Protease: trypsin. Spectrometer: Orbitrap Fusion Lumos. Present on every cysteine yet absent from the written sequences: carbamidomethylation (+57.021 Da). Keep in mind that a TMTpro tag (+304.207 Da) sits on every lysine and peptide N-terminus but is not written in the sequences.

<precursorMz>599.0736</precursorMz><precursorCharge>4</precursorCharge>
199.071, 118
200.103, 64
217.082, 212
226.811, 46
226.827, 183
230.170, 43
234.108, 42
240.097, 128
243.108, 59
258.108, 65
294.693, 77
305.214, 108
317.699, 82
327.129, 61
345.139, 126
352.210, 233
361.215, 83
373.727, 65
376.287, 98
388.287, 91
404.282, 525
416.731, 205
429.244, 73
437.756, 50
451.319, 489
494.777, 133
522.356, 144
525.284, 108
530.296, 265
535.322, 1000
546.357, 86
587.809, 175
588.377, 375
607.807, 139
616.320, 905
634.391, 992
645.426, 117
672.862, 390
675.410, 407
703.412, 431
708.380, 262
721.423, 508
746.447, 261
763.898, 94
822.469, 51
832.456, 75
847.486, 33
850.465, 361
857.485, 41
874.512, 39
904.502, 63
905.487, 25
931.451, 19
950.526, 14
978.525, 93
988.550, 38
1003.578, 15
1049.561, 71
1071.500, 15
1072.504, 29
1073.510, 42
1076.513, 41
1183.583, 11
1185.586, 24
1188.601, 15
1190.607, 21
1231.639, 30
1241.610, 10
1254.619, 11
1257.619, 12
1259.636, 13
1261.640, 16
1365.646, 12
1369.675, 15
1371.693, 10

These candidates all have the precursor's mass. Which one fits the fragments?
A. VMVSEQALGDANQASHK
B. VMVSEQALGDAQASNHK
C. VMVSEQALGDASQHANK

A, sequence VMVSEQALGDANQASHK. Matched b and y ion counts: 23 for A, 18 for B and 16 for C.

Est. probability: 0.99
Assignments:
| m/z | ion |
|---|---|
| 535.322 | b2 |
| 634.391 | b3 |
| 616.320 | y9^2+ |
| 404.282 | b1 |
| 721.423 | b4 |
| 451.319 | y1 |
| 703.412 | b4-H2O |
| 675.410 | y3 |
| 672.862 | y10^2+ |
| 588.377 | y2 |
| 850.465 | b5 |
| 530.296 | y7^2+ |
| 708.380 | y11^2+ |
| 746.447 | y4 |
| 217.082 | int. SE |
| 587.809 | y8^2+ |
| 607.807 | y9-NH3^2+ |
| 494.777 | y6^2+ |
| 240.097 | int. EQ-H2O |
| 345.139 | int. SEQ |
| 199.071 | int. SE-H2O |
| 305.214 | intact tag |
| 376.287 | a1 |
| 763.898 | y12-NH3^2+ |
| 978.525 | b6 |
| 294.693 | y2^2+ |
| 832.456 | b5-H2O |
| 429.244 | y5-NH3^2+ |
| 1049.561 | b7 |
| 373.727 | y4^2+ |
| 258.108 | int. EQ |
| 200.103 | int. QA |
| 327.129 | int. SEQ-H2O |
| 243.108 | int. NQ |
| 822.469 | a5 |
| 437.756 | y5^2+ |
| 857.485 | y5-NH3 |
| 874.512 | y5 |
| 988.550 | y6 |
| 1231.639 | y9 |
| 950.526 | a6 |